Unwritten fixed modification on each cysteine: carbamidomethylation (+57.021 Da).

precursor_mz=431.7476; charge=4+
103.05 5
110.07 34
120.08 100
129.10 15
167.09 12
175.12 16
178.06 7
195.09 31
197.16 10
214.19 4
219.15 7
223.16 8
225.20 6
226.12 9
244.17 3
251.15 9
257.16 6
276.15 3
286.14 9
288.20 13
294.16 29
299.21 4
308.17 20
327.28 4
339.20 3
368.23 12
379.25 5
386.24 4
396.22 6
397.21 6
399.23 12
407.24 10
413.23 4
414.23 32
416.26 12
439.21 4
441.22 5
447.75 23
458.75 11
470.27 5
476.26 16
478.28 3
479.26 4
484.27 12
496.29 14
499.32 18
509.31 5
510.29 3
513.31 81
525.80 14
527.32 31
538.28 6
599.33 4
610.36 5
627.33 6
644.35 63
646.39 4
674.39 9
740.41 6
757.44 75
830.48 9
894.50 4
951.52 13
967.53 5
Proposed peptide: KIGDLFVGHLMPQLR
Conf.: confident, 99%
Modifications: none
Share of listed intensity explained: 87%
Observed mass: 1722.961 Da
Marked peaks:
103.05 5 unknown
110.07 34 immonium H
120.08 100 immonium F
129.10 15 unknown
167.09 12 int GH-CO
175.12 16 y1
178.06 7 unknown
195.09 31 int GH
197.16 10 unknown
214.19 4 a2
219.15 7 unknown
223.16 8 int HL-CO
225.20 6 unknown
226.12 9 int PQ
244.17 3 unknown
251.15 9 int HL
257.16 6 y4²⁺
276.15 3 unknown
286.14 9 int IGD
288.20 13 y2
294.16 29 int VGH
299.21 4 b3
308.17 20 int GHL
327.28 4 unknown
339.20 3 int PQL
368.23 12 unknown
379.25 5 unknown
386.24 4 a4
396.22 6 b4-H2O
397.21 6 b4-NH3
399.23 12 y3-NH3
407.24 10 int VGHL
413.23 4 unknown
414.23 32 b4
416.26 12 y3
439.21 4 int GHLM
441.22 5 int FVGH
447.75 23 y7²⁺
458.75 11 unknown
470.27 5 unknown
476.26 16 y8²⁺
478.28 3 unknown
479.26 4 unknown
484.27 12 b9²⁺
496.29 14 y4-NH3
499.32 18 a5
509.31 5 b5-H2O
510.29 3 b5-NH3
513.31 81 y4
525.80 14 y9²⁺
527.32 31 b5
538.28 6 unknown
599.33 4 y10²⁺
610.36 5 unknown
627.33 6 y5-NH3
644.35 63 y5
646.39 4 a6
674.39 9 b6
740.41 6 y6-NH3
757.44 75 y6
830.48 9 b8
894.50 4 y7
951.52 13 y8
967.53 5 b9

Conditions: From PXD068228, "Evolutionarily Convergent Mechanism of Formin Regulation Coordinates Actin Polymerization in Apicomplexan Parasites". Source organism: Toxoplasma gondii ME49. Experimental condition: strain: ME49; extract: in-gel tryptic digest. Digested with trypsin. Note that the instrument was Orbitrap Eclipse.